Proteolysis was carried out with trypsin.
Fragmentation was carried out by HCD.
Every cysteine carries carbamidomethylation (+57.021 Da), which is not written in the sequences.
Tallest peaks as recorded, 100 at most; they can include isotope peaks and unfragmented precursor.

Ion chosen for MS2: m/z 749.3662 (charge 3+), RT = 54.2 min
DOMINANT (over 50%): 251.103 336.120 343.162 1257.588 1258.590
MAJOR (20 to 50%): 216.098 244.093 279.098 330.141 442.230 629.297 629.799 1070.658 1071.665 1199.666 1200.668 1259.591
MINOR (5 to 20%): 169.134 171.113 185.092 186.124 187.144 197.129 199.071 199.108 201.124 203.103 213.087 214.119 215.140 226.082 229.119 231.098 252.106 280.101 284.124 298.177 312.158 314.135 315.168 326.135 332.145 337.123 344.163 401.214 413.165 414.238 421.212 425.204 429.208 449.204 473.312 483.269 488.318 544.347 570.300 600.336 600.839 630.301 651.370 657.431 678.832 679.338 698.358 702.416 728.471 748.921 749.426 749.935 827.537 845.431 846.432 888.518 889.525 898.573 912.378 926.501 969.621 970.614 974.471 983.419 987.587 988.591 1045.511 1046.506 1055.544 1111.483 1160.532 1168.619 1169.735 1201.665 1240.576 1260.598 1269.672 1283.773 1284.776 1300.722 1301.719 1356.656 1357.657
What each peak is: 483.27 y4, 570.30 y5, 698.36 y6, 845.43 y7, 974.47 y8, 1045.51 y9, 1160.53 y10, 1257.59 y11, 629.30 y11++, 1356.66 y12, 678.83 y12++, 279.10 b2, 336.12 b3, 449.20 b4, 251.10 a2, 421.21 a4, 284.12 PDA internal, 312.16 VPD internal, 343.16 VNE internal, 413.17 PDAE internal, 442.23 VNEV internal, 252.11 a2 M+1, 280.10 b2 M+1, 337.12 b3 M+1, 344.16 VNE internal M+1, 629.80 y11++ M+1, 630.30 y11++ M+2, 679.34 y12++ M+1, 846.43 y7 M+1, 1046.51 y9 M+1, 1258.59 y11 M+1, 1259.59 y11 M+2, 1260.60 y11 M+3, 1357.66 y12 M+1
Likeliest peptide: DYGLVNEVVPDAEFQSHAQK
Chance of being right: 0.99
PTMs: none | Bonds covered: 12 of 19 | Observed mass: 2245.077 Da | Order not shown by the fragments: D1-Y2, V5-V8, H17-K20
Likely also present: VPTPDVSVVDLTVR, 2+, precursor 748.92. Ions: 197.13 b2, 298.18 b3, 488.32 y4, 702.42 y6, 888.52 y8, 987.59 y9, 1199.67 y11